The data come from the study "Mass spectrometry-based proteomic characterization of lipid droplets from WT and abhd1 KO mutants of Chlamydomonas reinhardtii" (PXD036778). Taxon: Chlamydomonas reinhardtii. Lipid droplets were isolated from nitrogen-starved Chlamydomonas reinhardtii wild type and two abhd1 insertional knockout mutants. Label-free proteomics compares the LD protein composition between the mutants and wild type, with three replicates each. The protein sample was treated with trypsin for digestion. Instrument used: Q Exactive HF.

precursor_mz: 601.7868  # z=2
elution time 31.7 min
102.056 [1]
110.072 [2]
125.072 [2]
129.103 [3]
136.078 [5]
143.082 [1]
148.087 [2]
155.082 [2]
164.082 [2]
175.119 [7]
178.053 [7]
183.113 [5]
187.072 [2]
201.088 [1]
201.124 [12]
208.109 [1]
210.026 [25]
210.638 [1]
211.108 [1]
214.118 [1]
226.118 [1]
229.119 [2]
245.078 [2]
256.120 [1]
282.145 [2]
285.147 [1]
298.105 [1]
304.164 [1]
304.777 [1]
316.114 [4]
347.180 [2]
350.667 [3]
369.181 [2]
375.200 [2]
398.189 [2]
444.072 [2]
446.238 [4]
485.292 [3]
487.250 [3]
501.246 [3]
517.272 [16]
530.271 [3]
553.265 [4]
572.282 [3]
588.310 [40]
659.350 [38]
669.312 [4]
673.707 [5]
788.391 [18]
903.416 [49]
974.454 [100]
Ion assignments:
175.12: y1 +R
304.16: y2 +E
375.20: y3 +A
446.24: y4 +A
517.27: y5 +A
588.31: y6 +A
659.35: y7 +A
788.39: y8 +E
903.42: y9 +D
974.45: y10 +A
229.12: b2 +EV
211.11: b2-H2O
282.15: b3-H2O
102.06: a1
201.12: a2
143.08: AA internal
187.07: AD internal
201.09: EA internal
214.12: AAA internal
245.08: DE internal
298.11: ADE-H2O internal
316.11: ADE internal
Top candidate: EVADEAAAAAER (near certain, 99%)
Precursor mass error: +1.3 ppm | Matched intensity: 75% | Bonds covered: 10 of 11 | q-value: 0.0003 | Precursor neutral mass: 1201.559 Da